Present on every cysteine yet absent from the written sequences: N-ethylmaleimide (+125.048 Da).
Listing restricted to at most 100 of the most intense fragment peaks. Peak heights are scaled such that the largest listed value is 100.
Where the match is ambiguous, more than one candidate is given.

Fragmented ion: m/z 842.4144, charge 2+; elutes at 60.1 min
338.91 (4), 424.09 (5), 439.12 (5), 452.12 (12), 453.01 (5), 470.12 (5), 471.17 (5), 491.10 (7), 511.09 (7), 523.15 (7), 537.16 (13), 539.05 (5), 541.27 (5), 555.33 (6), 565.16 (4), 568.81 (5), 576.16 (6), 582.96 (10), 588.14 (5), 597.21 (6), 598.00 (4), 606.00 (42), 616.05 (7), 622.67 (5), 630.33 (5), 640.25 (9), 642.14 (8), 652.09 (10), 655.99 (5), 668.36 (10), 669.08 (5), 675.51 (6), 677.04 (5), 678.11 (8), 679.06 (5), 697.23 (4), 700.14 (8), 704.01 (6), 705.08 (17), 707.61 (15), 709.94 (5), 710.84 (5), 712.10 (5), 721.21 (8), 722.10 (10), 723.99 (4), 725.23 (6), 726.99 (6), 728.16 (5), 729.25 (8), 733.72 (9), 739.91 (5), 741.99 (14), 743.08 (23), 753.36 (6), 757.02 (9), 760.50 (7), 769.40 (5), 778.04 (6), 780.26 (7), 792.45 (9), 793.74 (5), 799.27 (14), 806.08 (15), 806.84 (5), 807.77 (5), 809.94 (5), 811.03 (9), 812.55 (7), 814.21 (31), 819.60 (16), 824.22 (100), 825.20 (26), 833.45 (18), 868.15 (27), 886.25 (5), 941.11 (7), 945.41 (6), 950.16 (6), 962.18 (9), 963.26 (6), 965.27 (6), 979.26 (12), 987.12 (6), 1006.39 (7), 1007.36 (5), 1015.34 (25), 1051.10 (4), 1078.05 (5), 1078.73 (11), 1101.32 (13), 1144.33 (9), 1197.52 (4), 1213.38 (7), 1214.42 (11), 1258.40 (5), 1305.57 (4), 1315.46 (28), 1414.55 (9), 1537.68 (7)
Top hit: VAVVGNEFYVN(deam)GTEGK - 0.95
PTMs: deamidation on N11 | Formula: C75H114N18O26 | Precursor error: -0.5 ppm | Intensity explained: 29% | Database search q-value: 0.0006 | Measured neutral mass: 1682.814 Da
Identified fragments:
y6 606.00
y12 1315.46
y8 868.15
y9 1015.34
p-H2O 2+ 833.45
y7 705.08
y13 2+ 707.61
b8-NH3 799.27
b9 979.26
b7-NH3 652.09
y13 1414.55
y14 2+ 757.02
y10 1144.33
b9-NH3 962.18
b6-NH3 523.15
b15 1537.68
y5 491.10
b9-NH3 isotope 963.26
y11 1258.40
b7 669.08
y6-H2O 588.14

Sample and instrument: For digestion, trypsin was used. Fragmentation: CID; instrument: Orbitrap Fusion Lumos. Fragment masses are of low resolution, good to about 0.5 m/z.